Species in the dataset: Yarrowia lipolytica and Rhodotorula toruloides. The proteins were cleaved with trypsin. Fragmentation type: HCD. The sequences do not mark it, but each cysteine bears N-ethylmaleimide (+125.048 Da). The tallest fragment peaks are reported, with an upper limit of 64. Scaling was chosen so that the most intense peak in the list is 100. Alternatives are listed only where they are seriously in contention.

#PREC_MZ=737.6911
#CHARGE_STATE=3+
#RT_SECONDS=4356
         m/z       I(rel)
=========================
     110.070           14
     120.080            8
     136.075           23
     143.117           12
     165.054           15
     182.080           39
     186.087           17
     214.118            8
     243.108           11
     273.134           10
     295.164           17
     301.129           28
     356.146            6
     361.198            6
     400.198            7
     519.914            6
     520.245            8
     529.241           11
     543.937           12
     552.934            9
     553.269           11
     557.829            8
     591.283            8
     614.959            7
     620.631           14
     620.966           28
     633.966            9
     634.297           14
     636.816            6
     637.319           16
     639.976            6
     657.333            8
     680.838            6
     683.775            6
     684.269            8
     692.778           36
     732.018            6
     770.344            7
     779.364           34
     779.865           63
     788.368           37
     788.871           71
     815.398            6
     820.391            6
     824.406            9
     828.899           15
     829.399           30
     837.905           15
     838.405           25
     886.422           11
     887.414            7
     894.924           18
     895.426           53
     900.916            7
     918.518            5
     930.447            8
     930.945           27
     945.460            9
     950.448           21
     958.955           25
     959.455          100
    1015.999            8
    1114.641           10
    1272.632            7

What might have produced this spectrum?
HYVEKPEEFLSDTVNAGLY
Confidence: 99%

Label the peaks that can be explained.
y(1) at 182.080; y(2) at 295.164; b(2) at 301.129; b(3) at 400.198; b(4) at 529.241; b(5) at 657.333; b(10) at 1272.632; b(10)++ at 636.816; b(13)++ at 788.368; b(14)++ at 837.905; b(15)++ at 894.924; b(16)++ at 930.447; b(17)++ at 958.955; y(5)-NH3 at 520.245; b(13)-H2O++ at 779.364; b(13)-NH3++ at 779.865; b(14)-H2O++ at 828.899; b(14)-NH3++ at 829.399; b(15)-NH3++ at 886.422; b(17)-NH3++ at 950.448; a(2) at 273.134; prec-NH3+++ at 732.018; int NA at 186.087; int VN at 214.118; int NAG at 243.108; int PEE at 356.146; immonium H at 110.070; immonium F at 120.080; immonium Y at 136.075; b(14)++ isotope at 838.405

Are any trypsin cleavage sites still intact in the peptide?
No, none.

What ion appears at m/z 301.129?
What appears at m/z 301.129 is b(2), namely the first 2 residues (HY), charge 1+.

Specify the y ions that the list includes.
y1 and y2.